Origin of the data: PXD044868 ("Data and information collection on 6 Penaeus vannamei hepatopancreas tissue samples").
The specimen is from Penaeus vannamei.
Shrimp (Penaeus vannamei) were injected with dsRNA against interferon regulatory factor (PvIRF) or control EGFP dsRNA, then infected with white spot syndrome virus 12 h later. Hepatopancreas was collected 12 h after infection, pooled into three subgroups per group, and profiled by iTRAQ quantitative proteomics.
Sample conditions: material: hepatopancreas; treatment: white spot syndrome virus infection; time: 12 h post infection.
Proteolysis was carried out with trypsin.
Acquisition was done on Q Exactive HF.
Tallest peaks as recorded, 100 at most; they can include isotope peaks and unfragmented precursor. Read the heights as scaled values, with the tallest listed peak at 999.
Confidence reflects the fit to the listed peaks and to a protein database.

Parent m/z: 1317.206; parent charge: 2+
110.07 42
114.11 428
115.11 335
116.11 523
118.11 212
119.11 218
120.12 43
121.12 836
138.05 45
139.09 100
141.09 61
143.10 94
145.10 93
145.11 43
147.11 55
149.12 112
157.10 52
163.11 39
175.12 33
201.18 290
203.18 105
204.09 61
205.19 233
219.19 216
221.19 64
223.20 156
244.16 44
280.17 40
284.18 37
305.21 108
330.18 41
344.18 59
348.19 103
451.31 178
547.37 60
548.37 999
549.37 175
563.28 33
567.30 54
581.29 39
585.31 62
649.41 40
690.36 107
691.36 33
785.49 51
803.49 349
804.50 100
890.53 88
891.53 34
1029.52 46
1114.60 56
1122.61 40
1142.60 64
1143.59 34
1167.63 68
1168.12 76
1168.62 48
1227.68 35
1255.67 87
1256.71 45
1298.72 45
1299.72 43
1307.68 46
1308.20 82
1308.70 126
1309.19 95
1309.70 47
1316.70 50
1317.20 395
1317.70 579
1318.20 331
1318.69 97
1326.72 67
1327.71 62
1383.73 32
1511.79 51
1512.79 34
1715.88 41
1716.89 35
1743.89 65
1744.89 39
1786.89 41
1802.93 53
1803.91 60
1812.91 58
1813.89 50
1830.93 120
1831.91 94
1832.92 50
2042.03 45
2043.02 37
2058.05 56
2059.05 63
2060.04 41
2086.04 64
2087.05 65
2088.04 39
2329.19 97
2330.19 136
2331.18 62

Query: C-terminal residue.
It is lysine (K).

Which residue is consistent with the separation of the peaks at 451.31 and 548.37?
The spacing of 97.06 matches proline (P), whose residue mass is 97.05.

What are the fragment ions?
451.31	y1 +K[+304.2054]
548.37	y2 +P
649.41	y3 +T
803.49	y5 +PG
890.53	y6 +S
1122.61	y8 +TM
1307.68	y10 +GQ
1167.63	y19²⁺
690.36	b6
1029.52	b9 +PNQ
1142.60	b10 +I
1255.67	b11 +L
1326.72	b12 +A
1383.73	b13 +G
1511.79	b14 +Q
1743.89	b16 +TM
1830.93	b17 +S
2086.04	b20 +PGT
785.49	y5-H2O
1812.91	b17-H2O
1813.89	b17-NH3
1114.60	a10
1227.68	a11
1298.72	a12
1715.88	a16
1802.93	a17
2058.05	a20
1308.20	p-H2O²⁺
1317.20	p²⁺
114.11	reporter ion
115.11	reporter ion
116.11	reporter ion
118.11	reporter ion
119.11	reporter ion
120.12	reporter ion
121.12	reporter ion
549.37	y2 M+1
691.36	b6 M+1
804.50	y5 M+1
891.53	y6 M+1
1299.72	a12 M+1
1308.70	p-H2O²⁺ M+1
1309.19	p-H2O²⁺ M+2
1309.70	p-H2O²⁺ M+3
1317.70	p²⁺ M+1
1318.20	p²⁺ M+2
1327.71	b12 M+1
1512.79	b14 M+1
1716.89	a16 M+1
1744.89	b16 M+1
2059.05	a20 M+1
2060.04	a20 M+2
2087.05	b20 M+1

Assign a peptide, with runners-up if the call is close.
1) IADSFRPNQILAGQTMSPGTPK[+304.2054] (99%)

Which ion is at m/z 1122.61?
At m/z 1122.61: y8, corresponding to the last 8 residues (TMSPGTPK), charge 1+.

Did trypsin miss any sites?
Count: 0.

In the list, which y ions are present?
y1, y2, y3, y5, y6, y8, y10 and y19.